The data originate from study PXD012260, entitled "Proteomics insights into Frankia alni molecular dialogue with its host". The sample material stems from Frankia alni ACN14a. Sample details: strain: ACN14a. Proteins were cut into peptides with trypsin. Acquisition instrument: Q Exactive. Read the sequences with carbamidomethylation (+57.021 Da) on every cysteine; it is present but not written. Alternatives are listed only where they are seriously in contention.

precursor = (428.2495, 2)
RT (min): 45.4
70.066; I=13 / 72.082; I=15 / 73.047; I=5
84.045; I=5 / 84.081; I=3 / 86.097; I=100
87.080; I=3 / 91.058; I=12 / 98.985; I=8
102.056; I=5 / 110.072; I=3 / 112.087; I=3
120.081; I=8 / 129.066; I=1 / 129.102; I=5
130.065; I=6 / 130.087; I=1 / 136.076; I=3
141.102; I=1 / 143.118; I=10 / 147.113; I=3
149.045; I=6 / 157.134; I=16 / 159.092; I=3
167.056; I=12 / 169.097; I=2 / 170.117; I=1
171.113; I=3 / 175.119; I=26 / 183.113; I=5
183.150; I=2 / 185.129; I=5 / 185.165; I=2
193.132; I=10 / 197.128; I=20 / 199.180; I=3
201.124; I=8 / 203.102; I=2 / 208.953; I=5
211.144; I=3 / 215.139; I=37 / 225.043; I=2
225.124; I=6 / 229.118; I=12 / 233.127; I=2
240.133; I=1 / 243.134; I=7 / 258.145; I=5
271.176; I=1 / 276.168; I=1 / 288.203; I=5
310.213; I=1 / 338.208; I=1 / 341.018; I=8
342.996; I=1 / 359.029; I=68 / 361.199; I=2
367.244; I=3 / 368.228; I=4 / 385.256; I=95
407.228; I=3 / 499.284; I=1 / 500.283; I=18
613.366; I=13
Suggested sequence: ELLDPLR (prob. 99%)
Formula: C38H66N10O12; Theoretical neutral mass: 854.4862 Da; Explained intensity: 57%; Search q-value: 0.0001; Source protein: Fido domain-containing protein (FRAAL6564, Q0RBJ7); Position in protein: 206-212; Organism: Frankia alni; Stretches of unproven order: E1-L2
Matched peaks: {"y1": 175.119, "y2": 288.203, "y3": 385.256, "y4": 500.283, "y5": 613.366, "b2": 243.134, "y2-NH3": 271.176, "y3-H2O": 367.244, "y3-NH3": 368.228, "b2-H2O": 225.124, "b3-H2O": 338.208, "a1": 102.056, "a2": 215.139, "PL-CO internal": 183.150, "LD-CO internal": 201.124, "PL internal": 211.144, "LD internal": 229.118, "Imm-P": 70.066, "Imm-E-H2O": 84.045, "Imm-L/I": 86.097, "Imm-R-NH3": 112.087}